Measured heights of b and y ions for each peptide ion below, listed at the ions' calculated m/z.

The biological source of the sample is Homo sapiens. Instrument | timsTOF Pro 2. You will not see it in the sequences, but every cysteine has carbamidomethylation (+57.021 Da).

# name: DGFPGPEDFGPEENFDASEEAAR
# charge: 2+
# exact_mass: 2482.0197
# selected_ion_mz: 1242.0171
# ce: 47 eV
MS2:
m/z = 320.124 | rel = 93 | label = b3
m/z = 446.236 | rel = 83 | label = y4
m/z = 662.310 | rel = 56 | label = y6
m/z = 700.294 | rel = 85 | label = b7
m/z = 733.348 | rel = 93 | label = y7
m/z = 815.321 | rel = 40 | label = b8
m/z = 848.374 | rel = 94 | label = y8
m/z = 962.389 | rel = 100 | label = b9
m/z = 1245.506 | rel = 39 | label = b12
m/z = 1521.645 | rel = 66 | label = y14

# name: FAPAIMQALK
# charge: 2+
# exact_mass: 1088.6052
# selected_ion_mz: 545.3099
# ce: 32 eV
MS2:
m/z = 459.293 | rel = 90 | label = y4
m/z = 590.333 | rel = 100 | label = y5
m/z = 703.417 | rel = 97 | label = y6
m/z = 774.454 | rel = 99 | label = y7
m/z = 871.507 | rel = 38 | label = y8

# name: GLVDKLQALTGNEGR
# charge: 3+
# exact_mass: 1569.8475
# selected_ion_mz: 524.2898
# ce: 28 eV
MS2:
m/z = 532.247 | rel = 88 | label = y5
m/z = 633.295 | rel = 90 | label = y6
m/z = 700.878 | rel = 100 | label = y13++
m/z = 746.379 | rel = 50 | label = y7
m/z = 817.416 | rel = 50 | label = y8
m/z = 825.483 | rel = 67 | label = b8
m/z = 938.567 | rel = 90 | label = b9
m/z = 945.475 | rel = 68 | label = y9
m/z = 1058.559 | rel = 78 | label = y10

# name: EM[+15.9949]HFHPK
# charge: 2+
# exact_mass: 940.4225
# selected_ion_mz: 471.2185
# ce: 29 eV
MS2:
m/z = 244.166 | rel = 100 | label = y2
m/z = 381.224 | rel = 92 | label = y3
m/z = 414.144 | rel = 60 | label = b3
m/z = 528.293 | rel = 93 | label = y4
m/z = 561.213 | rel = 64 | label = b4
m/z = 665.352 | rel = 80 | label = y5
m/z = 698.271 | rel = 72 | label = b5
m/z = 795.324 | rel = 62 | label = b6

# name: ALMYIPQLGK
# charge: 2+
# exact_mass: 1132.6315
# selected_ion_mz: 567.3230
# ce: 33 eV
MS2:
m/z = 316.169 | rel = 47 | label = b3
m/z = 317.218 | rel = 66 | label = y3
m/z = 479.232 | rel = 21 | label = b4
m/z = 542.330 | rel = 100 | label = y5
m/z = 592.316 | rel = 37 | label = b5
m/z = 655.414 | rel = 63 | label = y6
m/z = 818.477 | rel = 45 | label = y7
m/z = 949.518 | rel = 50 | label = y8

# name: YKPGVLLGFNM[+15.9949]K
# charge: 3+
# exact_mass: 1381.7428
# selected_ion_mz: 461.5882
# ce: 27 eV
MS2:
m/z = 292.166 | rel = 100 | label = b2
m/z = 408.191 | rel = 74 | label = y3
m/z = 488.287 | rel = 66 | label = b9++
m/z = 546.299 | rel = 64 | label = y10++
m/z = 555.260 | rel = 74 | label = y4
m/z = 612.281 | rel = 61 | label = y5
m/z = 658.392 | rel = 39 | label = b6
m/z = 725.365 | rel = 36 | label = y6
m/z = 828.498 | rel = 35 | label = b8
m/z = 838.449 | rel = 50 | label = y7

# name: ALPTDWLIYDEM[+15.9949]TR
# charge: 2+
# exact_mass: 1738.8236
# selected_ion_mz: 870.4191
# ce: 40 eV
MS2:
m/z = 423.202 | rel = 96 | label = y3
m/z = 498.256 | rel = 95 | label = b5
m/z = 552.245 | rel = 41 | label = y4
m/z = 667.272 | rel = 78 | label = y5
m/z = 684.335 | rel = 85 | label = b6
m/z = 797.419 | rel = 47 | label = b7
m/z = 830.335 | rel = 92 | label = y6
m/z = 943.419 | rel = 100 | label = y7
m/z = 1056.503 | rel = 95 | label = y8
m/z = 1555.710 | rel = 53 | label = y12

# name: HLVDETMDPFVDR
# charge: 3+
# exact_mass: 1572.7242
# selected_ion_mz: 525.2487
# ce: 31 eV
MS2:
m/z = 251.150 | rel = 61 | label = b2
m/z = 465.246 | rel = 88 | label = b4
m/z = 536.283 | rel = 47 | label = y4
m/z = 594.288 | rel = 100 | label = b5
m/z = 633.336 | rel = 41 | label = y5
m/z = 695.336 | rel = 27 | label = b6
m/z = 748.362 | rel = 87 | label = y6
m/z = 941.403 | rel = 66 | label = b8

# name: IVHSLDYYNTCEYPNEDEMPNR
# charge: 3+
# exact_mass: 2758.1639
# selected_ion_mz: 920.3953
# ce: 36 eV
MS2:
m/z = 386.215 | rel = 56 | label = y3
m/z = 437.251 | rel = 42 | label = b4
m/z = 445.687 | rel = 53 | label = y7++
m/z = 517.255 | rel = 18 | label = y4
m/z = 550.335 | rel = 32 | label = b5
m/z = 551.235 | rel = 51 | label = y9++
m/z = 553.269 | rel = 46 | label = b9++
m/z = 603.793 | rel = 38 | label = b10++
m/z = 632.767 | rel = 46 | label = y10++
m/z = 646.298 | rel = 30 | label = y5
m/z = 665.362 | rel = 38 | label = b6
m/z = 683.808 | rel = 56 | label = b11++
m/z = 697.288 | rel = 50 | label = y11++
m/z = 748.330 | rel = 27 | label = b12++
m/z = 761.325 | rel = 22 | label = y6
m/z = 827.827 | rel = 58 | label = y13++
m/z = 828.425 | rel = 38 | label = b7
m/z = 829.861 | rel = 52 | label = b13++
m/z = 890.367 | rel = 23 | label = y7
m/z = 999.931 | rel = 13 | label = b16++
m/z = 1004.410 | rel = 22 | label = y8
m/z = 1101.463 | rel = 100 | label = y9
m/z = 1105.531 | rel = 14 | label = b9
m/z = 1121.965 | rel = 38 | label = b18++
m/z = 1187.486 | rel = 48 | label = b19++
m/z = 1264.526 | rel = 18 | label = y10
m/z = 1495.652 | rel = 25 | label = b12

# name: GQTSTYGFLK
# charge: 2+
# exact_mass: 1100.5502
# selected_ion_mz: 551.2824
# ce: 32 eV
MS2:
m/z = 260.197 | rel = 42 | label = y2
m/z = 287.135 | rel = 11 | label = b3
m/z = 407.265 | rel = 29 | label = y3
m/z = 464.287 | rel = 26 | label = y4
m/z = 627.350 | rel = 100 | label = y5
m/z = 728.398 | rel = 16 | label = y6
m/z = 815.430 | rel = 49 | label = y7
m/z = 916.477 | rel = 83 | label = y8

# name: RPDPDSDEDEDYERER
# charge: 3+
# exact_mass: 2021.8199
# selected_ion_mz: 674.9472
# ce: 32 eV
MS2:
m/z = 230.635 | rel = 84 | label = y3++
m/z = 304.162 | rel = 33 | label = y2
m/z = 369.188 | rel = 100 | label = b3
m/z = 376.688 | rel = 56 | label = y5++
m/z = 434.201 | rel = 61 | label = y6++
m/z = 498.723 | rel = 52 | label = y7++
m/z = 581.268 | rel = 16 | label = b5
m/z = 620.757 | rel = 27 | label = y9++
m/z = 668.300 | rel = 27 | label = b6
m/z = 678.271 | rel = 28 | label = y10++
m/z = 717.768 | rel = 16 | label = b12++
m/z = 721.787 | rel = 34 | label = y11++
m/z = 783.327 | rel = 21 | label = b7
m/z = 827.827 | rel = 43 | label = y13++
m/z = 860.340 | rel = 41 | label = b14++
m/z = 912.369 | rel = 48 | label = b8
m/z = 933.867 | rel = 37 | label = y15++
m/z = 996.438 | rel = 24 | label = y7
m/z = 1027.396 | rel = 49 | label = b9
m/z = 1271.466 | rel = 23 | label = b11